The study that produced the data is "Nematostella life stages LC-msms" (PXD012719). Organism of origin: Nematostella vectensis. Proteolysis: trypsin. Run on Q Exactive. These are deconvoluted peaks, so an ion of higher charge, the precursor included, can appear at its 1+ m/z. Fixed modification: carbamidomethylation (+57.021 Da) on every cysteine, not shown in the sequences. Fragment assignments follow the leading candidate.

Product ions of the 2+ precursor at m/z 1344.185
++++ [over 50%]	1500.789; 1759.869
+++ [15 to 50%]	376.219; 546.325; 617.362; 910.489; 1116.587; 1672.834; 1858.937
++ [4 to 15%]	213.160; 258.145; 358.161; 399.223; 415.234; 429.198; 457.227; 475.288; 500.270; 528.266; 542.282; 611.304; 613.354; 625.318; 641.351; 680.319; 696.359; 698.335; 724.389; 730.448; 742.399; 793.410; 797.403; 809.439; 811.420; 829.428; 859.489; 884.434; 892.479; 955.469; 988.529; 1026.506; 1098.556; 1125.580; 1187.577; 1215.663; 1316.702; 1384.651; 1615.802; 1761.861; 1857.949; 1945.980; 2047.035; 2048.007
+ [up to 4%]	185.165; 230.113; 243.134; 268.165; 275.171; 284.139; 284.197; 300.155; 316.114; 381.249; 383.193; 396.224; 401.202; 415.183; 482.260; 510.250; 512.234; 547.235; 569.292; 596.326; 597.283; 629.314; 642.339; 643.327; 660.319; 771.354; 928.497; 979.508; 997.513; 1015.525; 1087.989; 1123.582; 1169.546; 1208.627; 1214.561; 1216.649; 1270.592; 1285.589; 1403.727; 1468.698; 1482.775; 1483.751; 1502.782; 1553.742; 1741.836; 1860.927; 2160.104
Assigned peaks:
* 275.17 = y2
* 376.22 = y3
* 475.29 = y4
* 546.33 = y5
* 617.36 = y6
* 730.45 = y7
* 859.49 = y8
* 988.53 = y9
* 1116.59 = y10
* 1215.66 = y11
* 1316.70 = y12
* 1403.73 = y13
* 1500.79 = y14
* 1615.80 = y15
* 1672.83 = y16
* 1759.87 = y17
* 1858.94 = y18
* 1945.98 = y19
* 2047.04 = y20
* 2160.10 = y21
* 213.16 = b2
* 457.23 = b4
* 528.27 = b5
* 641.35 = b6
* 742.40 = b7
* 829.43 = b8
* 928.50 = b9
* 1015.53 = b10
* 1187.58 = b12
* 258.15 = y2-NH3
* 1482.78 = y14-H2O
* 1483.75 = y14-NH3
* 510.25 = b5-H2O
* 724.39 = b7-H2O
* 811.42 = b8-H2O
* 910.49 = b9-H2O
* 997.51 = b10-H2O
* 185.17 = a2
* 500.27 = a5
* 613.35 = a6
* 230.11 = internal TQ
* 243.13 = internal LE
* 300.16 = internal DAL
* 316.11 = internal EDA
* 358.16 = internal LED
* 401.20 = internal DALT
* 429.20 = internal LEDA
Proposed peptide: VLEDALTSVSGDPSTVQEELAAVTQK
Confidence in the match: 99%
Competing matches: none close
Theoretical neutral mass: 2686.3549 Da; Share of listed intensity explained: 72%; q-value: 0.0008; Protein: Uncharacterized protein (NEMVEDRAFT_v1g221291, A7T2A8); Residues: 349-374; Organism: Nematostella vectensis; Neutral mass: 2686.355 Da